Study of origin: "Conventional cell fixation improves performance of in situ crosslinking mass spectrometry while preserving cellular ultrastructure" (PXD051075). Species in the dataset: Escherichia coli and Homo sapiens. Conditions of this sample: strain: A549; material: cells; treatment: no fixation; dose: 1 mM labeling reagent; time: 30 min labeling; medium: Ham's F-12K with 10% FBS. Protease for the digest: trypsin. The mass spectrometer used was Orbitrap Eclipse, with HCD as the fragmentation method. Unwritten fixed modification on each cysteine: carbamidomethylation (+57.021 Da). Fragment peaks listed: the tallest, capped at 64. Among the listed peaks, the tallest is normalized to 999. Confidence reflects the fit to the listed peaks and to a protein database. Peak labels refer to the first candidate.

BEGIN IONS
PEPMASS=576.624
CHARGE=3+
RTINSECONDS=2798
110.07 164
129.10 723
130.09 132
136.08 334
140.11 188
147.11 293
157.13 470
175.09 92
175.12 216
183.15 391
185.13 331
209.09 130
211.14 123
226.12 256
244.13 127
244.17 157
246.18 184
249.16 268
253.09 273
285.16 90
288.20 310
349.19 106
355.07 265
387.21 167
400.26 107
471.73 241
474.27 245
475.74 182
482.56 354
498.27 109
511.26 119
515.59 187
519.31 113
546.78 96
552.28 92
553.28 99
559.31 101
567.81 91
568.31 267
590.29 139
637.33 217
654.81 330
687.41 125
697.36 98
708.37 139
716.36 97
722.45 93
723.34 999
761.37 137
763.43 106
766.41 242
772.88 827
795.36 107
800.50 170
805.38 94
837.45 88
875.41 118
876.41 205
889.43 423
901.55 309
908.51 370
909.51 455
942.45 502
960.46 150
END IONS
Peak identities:
ion	m/z
y1-H2O	129.10
y1-NH3	130.09
y1	147.11
y9-H2O++	471.73
b4	498.27
b5-NH3	552.28
b6	697.36
y6	761.37
y8	889.43
y9-H2O	942.45
y9	960.46
Top hit: QLQQAQAAGAEQEVEK, 90%
Formula: C71H118N22O28; Bond coverage: 6 of 15; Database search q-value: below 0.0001; Observed mass: 1726.850 Da; Order not shown by the fragments: Q1-Q4, A5-Q6, G9-A10, E11-E15